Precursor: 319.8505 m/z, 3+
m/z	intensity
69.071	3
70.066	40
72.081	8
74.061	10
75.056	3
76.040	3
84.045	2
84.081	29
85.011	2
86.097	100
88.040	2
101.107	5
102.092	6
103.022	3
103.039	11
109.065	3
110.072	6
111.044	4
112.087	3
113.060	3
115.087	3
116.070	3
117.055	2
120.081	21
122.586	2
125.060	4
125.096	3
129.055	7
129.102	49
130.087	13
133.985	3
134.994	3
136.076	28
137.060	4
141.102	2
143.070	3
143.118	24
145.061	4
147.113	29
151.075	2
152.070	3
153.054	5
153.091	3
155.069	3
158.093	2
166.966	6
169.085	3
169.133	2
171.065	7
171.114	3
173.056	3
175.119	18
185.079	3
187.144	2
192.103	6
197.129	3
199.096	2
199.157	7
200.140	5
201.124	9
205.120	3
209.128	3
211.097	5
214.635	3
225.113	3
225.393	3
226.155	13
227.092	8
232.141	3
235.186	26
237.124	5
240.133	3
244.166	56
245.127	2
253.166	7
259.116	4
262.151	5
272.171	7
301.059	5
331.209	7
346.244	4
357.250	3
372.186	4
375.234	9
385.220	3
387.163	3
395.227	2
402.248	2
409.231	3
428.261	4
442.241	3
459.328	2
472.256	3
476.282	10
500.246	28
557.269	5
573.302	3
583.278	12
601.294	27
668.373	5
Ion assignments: 147.113 -> y1 +K; 74.061 -> y1++; 244.166 -> y2 +P; 122.586 -> y2++; 357.250 -> y3 +L; 385.220 -> b3 +LRD; 500.246 -> b4 +D; 601.294 -> b5 +T; 129.102 -> y1-H2O; 130.087 -> y1-NH3; 226.155 -> y2-H2O; 253.166 -> b2-NH3; 583.278 -> b5-H2O; 573.302 -> a5; 387.163 -> internal-RDD; 70.066 -> imm P; 84.081 -> imm K-NH3; 86.097 -> imm L/I; 88.040 -> imm D; 101.107 -> imm K; 112.087 -> imm R-NH3
First choice: LRDDTLPK (98%)
Mods: none
Elemental formula: C41H72N12O14
Calculated monoisotopic mass: 956.5291 Da
Bond coverage: 5 of 7
Neutral mass: 956.530 Da
Stretches of unproven order: L1-D3

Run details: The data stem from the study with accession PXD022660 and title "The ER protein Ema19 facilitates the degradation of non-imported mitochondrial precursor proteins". Species listed for the study: Chlamydomonas reinhardtii and Saccharomyces cerevisiae. Digest: trypsin. Instrument: Q Exactive HF. Peaks come from MaxQuant's processed lists, in which most multiply charged fragments are given as 1+.